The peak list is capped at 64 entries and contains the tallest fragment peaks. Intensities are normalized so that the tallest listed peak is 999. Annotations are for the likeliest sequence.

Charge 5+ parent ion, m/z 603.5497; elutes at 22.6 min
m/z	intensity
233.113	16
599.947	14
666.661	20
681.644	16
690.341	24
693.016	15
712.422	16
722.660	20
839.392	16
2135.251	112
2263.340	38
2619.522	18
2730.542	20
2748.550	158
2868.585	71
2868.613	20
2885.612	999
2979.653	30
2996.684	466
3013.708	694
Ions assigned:
2135.251 y16
712.422 y16^3+
2263.340 y17
2619.522 y20
2748.550 y21
2885.612 y22
2730.542 y21-H2O
2868.585 y22-NH3
599.947 prec-H2O^5+
3013.708 prec
Best hit: KHEENLKTKKQQRKERLYPLRKY, probability 60%
Neutral mass: 3012.712 Da

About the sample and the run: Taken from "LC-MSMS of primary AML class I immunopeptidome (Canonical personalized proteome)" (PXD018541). Sample from Homo sapiens. The sample: material: leukemic blasts; clinical group: acute myeloid leukemia; extract: MHC class I peptides. Take into account that no protease digestion was applied to these peptides. Run on Q Exactive HF.